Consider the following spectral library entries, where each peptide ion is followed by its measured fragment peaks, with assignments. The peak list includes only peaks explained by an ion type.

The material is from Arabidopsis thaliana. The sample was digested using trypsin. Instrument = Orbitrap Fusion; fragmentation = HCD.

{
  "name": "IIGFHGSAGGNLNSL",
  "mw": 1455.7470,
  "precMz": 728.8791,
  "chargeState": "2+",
  "mass_to_charge": [110.070, 120.080, 132.101, 172.071, 174.086, 184.071, 199.180, 200.139, 201.123, 202.082, 219.133, 227.175, 228.133, 229.091, 284.195, 315.166, 316.149, 333.174, 342.153, 455.239, 497.246, 506.253, 540.327, 562.796, 568.324, 625.344, 654.322, 654.818, 663.330, 712.375, 755.420, 765.404, 783.413, 840.435, 897.456, 983.502, 993.490, 994.477, 1011.499, 1096.586, 1106.573, 1124.581, 1213.555, 1230.578, 1238.625],
  "abundance": [670, 238, 699, 339, 671, 316, 3438, 344, 947, 1863, 2372, 1073, 898, 327, 559, 1637, 1013, 757, 308, 353, 226, 1608, 771, 762, 1511, 688, 238, 431, 626, 1144, 241, 575, 1021, 791, 2023, 776, 619, 282, 10000, 1048, 297, 3074, 632, 424, 1333],
  "annotation": ["Imm-H", "Imm-F", "y1", "internal-GN", "internal-NS-CO", "internal-NS-H2O", "a2", "internal-NL-CO", "y2-H2O", "internal-NS", "y2", "b2", "internal-NL", "internal-GGN", "b3", "y3-H2O", "y3-NH3", "y3", "internal-GFH", "internal-IGFH", "b11-H2O++", "b11++", "a5", "b12++", "b5", "b6", "b14-H2O++", "b14-NH3++", "b14++", "b7", "a8", "b8-H2O", "b8", "b9", "b10", "a11", "b11-H2O", "b11-NH3", "b11", "a12", "b12-H2O", "b12", "y13-NH3", "y13", "b13"]
}
Confidence: almost certain

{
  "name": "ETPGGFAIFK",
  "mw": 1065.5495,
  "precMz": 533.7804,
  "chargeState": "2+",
  "mass_to_charge": [84.081, 86.097, 120.082, 127.088, 129.104, 130.087, 147.115, 155.083, 203.105, 212.106, 213.091, 231.100, 294.186, 333.159, 359.176, 407.267, 418.744, 430.215, 478.311, 543.302, 682.403, 739.426, 836.480],
  "abundance": [362, 763, 1278, 191, 1074, 325, 1191, 519, 1354, 542, 812, 635, 1621, 399, 540, 413, 10000, 1790, 384, 1327, 848, 3918, 2576],
  "annotation": ["Imm-K-NH3", "Imm-L/I", "Imm-F", "internal-PG-CO", "y1-H2O", "y1-NH3", "y1", "internal-PG", "a2", "internal-PGG", "b2-H2O", "b2", "y2", "internal-GGFA", "internal-PGGF", "y3", "y8++", "internal-PGGFA", "y4", "internal-PGGFAI", "y6", "y7", "y8"]
}
Confidence: almost certain

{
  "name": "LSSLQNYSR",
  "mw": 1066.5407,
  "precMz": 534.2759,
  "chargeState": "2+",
  "mass_to_charge": [86.097, 112.088, 173.131, 175.121, 183.115, 201.126, 262.156, 270.149, 382.195, 390.709, 425.222, 425.710, 434.226, 468.733, 477.742, 512.273, 525.280, 525.774, 763.385, 780.401, 806.411, 850.419, 865.455, 893.453, 937.452, 954.453],
  "abundance": [4324, 1480, 1018, 2987, 1149, 995, 416, 779, 1544, 1523, 440, 570, 1952, 404, 1780, 3555, 10000, 3036, 1971, 411, 632, 1651, 1830, 1031, 1606, 423],
  "annotation": ["Imm-L/I", "Imm-R-NH3", "a2", "y1", "b2-H2O", "b2", "y2", "b3-H2O", "y6-NH3++", "y6++", "y3", "y7-NH3++", "y7++", "y8-H2O++", "y8++", "b5-NH3", "prec-H2O++", "prec-NH3++", "y6-NH3", "y6", "b7", "y7-NH3", "a8", "b8", "y8-NH3", "y8"]
}
Confidence: highly likely

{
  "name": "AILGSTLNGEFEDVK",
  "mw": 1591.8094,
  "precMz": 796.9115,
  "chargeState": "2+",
  "mass_to_charge": [120.081, 129.102, 130.086, 147.112, 157.133, 185.128, 240.134, 246.182, 258.145, 298.212, 311.172, 327.237, 329.183, 355.235, 361.209, 392.145, 490.250, 637.322, 823.383, 937.426, 1050.516, 1151.555, 1295.614],
  "abundance": [1454, 1342, 1050, 1776, 10000, 7651, 813, 2396, 484, 604, 696, 482, 600, 623, 1357, 1187, 908, 2225, 2328, 3479, 1348, 904, 1048],
  "annotation": ["Imm-F", "y1-H2O", "y1-NH3", "y1", "a2", "b2", "internal-LGS-H2O", "y2", "internal-LGS", "b3", "internal-TLN-H2O", "a4", "internal-TLN", "b4", "y3", "internal-FED", "y4", "y5", "y7", "y8", "y9", "y10", "y12"]
}
Confidence: almost certain

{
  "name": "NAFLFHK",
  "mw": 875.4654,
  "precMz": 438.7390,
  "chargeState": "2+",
  "mass_to_charge": [84.080, 86.096, 87.055, 110.071, 120.080, 129.102, 130.086, 147.113, 158.092, 186.087, 257.139, 261.162, 266.161, 284.172, 285.135, 316.130, 333.158, 346.202, 398.219, 431.240, 544.324, 545.286, 691.391],
  "abundance": [1335, 2159, 1957, 5957, 10000, 1356, 925, 1752, 9639, 3413, 1279, 626, 2708, 6128, 3367, 660, 1447, 733, 1161, 3398, 3777, 940, 4006],
  "annotation": ["Imm-K-NH3", "Imm-L/I", "a1", "Imm-H", "Imm-F", "y1-H2O", "y1-NH3", "y1", "a2", "b2", "internal-FH-CO", "internal-FL", "y2-H2O", "y2", "internal-FH", "b3-NH3", "b3", "y5++", "internal-LFH", "y3", "y4", "internal-FLFH", "y5"]
}
Confidence: almost certain